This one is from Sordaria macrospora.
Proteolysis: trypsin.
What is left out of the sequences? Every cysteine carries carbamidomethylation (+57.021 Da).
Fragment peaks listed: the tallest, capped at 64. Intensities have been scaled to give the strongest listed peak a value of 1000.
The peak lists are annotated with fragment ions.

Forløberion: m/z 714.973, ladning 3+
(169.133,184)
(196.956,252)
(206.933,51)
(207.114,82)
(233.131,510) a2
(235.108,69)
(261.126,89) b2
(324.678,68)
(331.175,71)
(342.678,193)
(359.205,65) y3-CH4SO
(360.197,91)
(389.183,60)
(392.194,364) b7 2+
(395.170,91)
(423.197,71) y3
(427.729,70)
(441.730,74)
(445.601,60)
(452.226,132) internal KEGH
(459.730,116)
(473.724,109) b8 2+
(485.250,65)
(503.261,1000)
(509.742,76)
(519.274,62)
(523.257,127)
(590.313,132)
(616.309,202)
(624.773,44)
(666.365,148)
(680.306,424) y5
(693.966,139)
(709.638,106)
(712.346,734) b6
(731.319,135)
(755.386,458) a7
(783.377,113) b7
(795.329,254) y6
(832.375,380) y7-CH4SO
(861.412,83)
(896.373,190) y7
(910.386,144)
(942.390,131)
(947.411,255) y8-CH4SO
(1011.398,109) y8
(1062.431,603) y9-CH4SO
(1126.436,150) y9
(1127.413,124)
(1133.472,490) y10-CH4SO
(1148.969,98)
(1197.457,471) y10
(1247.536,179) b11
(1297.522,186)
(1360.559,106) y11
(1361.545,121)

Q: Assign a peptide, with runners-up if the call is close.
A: M(+15.99)IKEGHAYADDTDQETM(+15.99)R
Probability correct: 0.99

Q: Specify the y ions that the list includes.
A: y3, y5, y6, y7, y8, y9, y10 and y11.

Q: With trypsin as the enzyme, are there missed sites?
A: The missed-cleavage count is 1, with no cut after K3.